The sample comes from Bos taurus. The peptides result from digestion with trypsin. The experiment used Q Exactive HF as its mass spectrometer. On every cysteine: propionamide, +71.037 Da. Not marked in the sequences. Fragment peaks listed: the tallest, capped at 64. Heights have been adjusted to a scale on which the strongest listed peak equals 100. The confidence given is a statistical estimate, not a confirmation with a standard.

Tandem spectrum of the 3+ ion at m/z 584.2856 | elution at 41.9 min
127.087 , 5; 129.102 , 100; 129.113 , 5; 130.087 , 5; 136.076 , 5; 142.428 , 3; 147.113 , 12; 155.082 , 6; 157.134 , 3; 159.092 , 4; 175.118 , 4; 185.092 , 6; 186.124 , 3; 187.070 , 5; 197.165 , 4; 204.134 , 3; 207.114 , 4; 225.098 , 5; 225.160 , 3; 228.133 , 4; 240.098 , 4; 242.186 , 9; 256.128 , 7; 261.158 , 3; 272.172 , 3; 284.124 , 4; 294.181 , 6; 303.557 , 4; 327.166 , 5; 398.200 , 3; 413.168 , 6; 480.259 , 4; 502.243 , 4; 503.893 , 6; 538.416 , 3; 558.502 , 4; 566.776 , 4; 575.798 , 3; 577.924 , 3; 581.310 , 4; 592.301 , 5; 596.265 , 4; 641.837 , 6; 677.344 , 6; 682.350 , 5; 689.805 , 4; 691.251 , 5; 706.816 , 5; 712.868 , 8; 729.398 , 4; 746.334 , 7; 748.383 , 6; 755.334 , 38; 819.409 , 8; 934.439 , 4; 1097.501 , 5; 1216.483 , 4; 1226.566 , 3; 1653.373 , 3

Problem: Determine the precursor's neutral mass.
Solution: The m/z less the proton mass (1.00728), all multiplied by 3, is 1749.835 Da.

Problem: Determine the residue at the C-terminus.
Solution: Lysine, symbol K.

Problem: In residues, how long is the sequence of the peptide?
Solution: 14 amino acid residues.

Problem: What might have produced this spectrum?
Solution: LKPGEEYDHTTWFK
P(correct): 99%
Alternative assignments: none in contention

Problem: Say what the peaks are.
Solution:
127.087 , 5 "unknown"; 129.102 , 100 "y1-H2O"; 129.113 , 5 "unknown"; 130.087 , 5 "y1-NH3"; 136.076 , 5 "imm Y"; 142.428 , 3 "unknown"; 147.113 , 12 "y1"; 155.082 , 6 "unknown"; 157.134 , 3 "unknown"; 159.092 , 4 "imm W"; 175.118 , 4 "unknown"; 185.092 , 6 "unknown"; 186.124 , 3 "unknown"; 187.070 , 5 "unknown"; 197.165 , 4 "unknown"; 204.134 , 3 "unknown"; 207.114 , 4 "unknown"; 225.098 , 5 "unknown"; 225.160 , 3 "b2-NH3"; 228.133 , 4 "unknown"; 240.098 , 4 "unknown"; 242.186 , 9 "b2"; 256.128 , 7 "unknown"; 261.158 , 3 "unknown"; 272.172 , 3 "unknown"; 284.124 , 4 "internal PGE"; 294.181 , 6 "y2"; 303.557 , 4 "unknown"; 327.166 , 5 "unknown"; 398.200 , 3 "unknown"; 413.168 , 6 "internal PGEE"; 480.259 , 4 "y3"; 502.243 , 4 "unknown"; 503.893 , 6 "y12 3+"; 538.416 , 3 "unknown"; 558.502 , 4 "unknown"; 566.776 , 4 "unknown"; 575.798 , 3 "unknown"; 577.924 , 3 "unknown"; 581.310 , 4 "y4"; 592.301 , 5 "unknown"; 596.265 , 4 "unknown"; 641.837 , 6 "unknown"; 677.344 , 6 "unknown"; 682.350 , 5 "y5"; 689.805 , 4 "unknown"; 691.251 , 5 "unknown"; 706.816 , 5 "y11 2+"; 712.868 , 8 "unknown"; 729.398 , 4 "unknown"; 746.334 , 7 "y12-H2O 2+"; 748.383 , 6 "unknown"; 755.334 , 38 "y12 2+"; 819.409 , 8 "y6"; 934.439 , 4 "y7"; 1097.501 , 5 "y8"; 1216.483 , 4 "unknown"; 1226.566 , 3 "unknown"; 1653.373 , 3 "unknown"